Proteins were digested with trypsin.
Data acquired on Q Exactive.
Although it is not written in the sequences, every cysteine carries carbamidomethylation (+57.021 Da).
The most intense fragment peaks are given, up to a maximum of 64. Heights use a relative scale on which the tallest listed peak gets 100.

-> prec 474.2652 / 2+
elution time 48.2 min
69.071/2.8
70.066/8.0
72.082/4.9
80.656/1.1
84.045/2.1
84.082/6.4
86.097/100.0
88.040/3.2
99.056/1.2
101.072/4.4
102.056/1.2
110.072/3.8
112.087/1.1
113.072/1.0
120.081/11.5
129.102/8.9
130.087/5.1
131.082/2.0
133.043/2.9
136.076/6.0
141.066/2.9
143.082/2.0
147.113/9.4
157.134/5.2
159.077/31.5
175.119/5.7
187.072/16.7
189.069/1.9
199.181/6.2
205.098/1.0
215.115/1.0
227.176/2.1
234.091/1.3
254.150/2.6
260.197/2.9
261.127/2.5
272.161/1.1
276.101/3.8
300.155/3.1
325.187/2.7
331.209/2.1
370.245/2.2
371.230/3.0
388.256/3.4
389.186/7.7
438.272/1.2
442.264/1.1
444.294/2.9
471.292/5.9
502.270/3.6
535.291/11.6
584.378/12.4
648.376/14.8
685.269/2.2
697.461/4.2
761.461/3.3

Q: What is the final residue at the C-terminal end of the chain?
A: Residue: lysine (K).

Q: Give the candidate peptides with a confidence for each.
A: DAIIM(ox)QIK 99%

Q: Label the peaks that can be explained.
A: 86.097 -> immonium L/I, 159.077 -> a2, 187.072 -> b2, 648.376 -> y5, 584.378 -> y5-CH4SO, 535.291 -> y4, 147.113 -> y1, 129.102 -> y1-H2O, 389.186 -> internal IM(ox)Q, 84.082 -> immonium K-NH3, 199.181 -> internal II-CO, 471.292 -> y4-CH4SO, 130.087 -> y1-NH3, 101.072 -> immonium Q, 697.461 -> y6-CH4SO, 276.101 -> internal M(ox)Q, 502.270 -> internal IIM(ox)Q, 388.256 -> y3, 761.461 -> y6, 88.040 -> a1, 300.155 -> b3, 371.230 -> y3-NH3, 260.197 -> y2, 261.127 -> internal IM(ox), 370.245 -> y3-H2O, 84.045 -> immonium Q-NH3, 227.176 -> internal II, 272.161 -> a3, 442.264 -> p-CH4SO^2+

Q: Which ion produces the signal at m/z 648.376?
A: Peak at m/z 648.376, assigned y5: the last 5 residues (IMQIK), charge 1+.